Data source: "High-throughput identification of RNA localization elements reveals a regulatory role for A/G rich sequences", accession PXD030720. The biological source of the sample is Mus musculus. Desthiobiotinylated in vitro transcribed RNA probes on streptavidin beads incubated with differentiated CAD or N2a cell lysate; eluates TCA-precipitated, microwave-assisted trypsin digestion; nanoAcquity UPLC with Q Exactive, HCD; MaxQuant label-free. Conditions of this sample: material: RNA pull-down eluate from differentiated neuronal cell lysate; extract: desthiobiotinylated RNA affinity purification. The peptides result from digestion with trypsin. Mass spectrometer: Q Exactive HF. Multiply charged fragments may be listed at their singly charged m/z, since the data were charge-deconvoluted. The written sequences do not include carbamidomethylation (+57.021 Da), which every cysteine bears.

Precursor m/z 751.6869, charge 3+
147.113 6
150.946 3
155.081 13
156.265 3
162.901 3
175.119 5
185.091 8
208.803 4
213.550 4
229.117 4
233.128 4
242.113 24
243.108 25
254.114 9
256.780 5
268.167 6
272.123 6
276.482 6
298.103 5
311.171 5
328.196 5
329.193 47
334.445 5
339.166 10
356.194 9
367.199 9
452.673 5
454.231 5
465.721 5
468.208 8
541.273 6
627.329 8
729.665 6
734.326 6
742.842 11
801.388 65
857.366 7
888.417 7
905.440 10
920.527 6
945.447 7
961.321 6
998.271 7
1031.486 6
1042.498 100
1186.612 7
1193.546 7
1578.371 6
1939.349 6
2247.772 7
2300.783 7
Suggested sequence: ANGLPSGPETASEPGSPYPDGPR, probability 0.90
PTMs: none | Theoretical neutral mass: 2252.0346 Da | Error: +1.9 ppm | Bond coverage: 9 of 22 | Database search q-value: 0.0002 | From protein: Pleckstrin homology domain-containing family A member 6 (Plekha6, Q7TQG1) | Protein's organism: Mus musculus | Measured neutral mass: 2252.039 Da
Ions assigned:
155.081  int(GP)
175.119  y1
185.091  int(PS)
242.113  int(PSG)
243.108  b3
268.167  int(GLP)
328.196  a4
329.193  y3
339.166  b4-NH3
356.194  b4
468.208  int(PSGPE)
541.273  y5
801.388  y7
888.417  y8
945.447  y9
1042.498  y10
1193.546  b13-H2O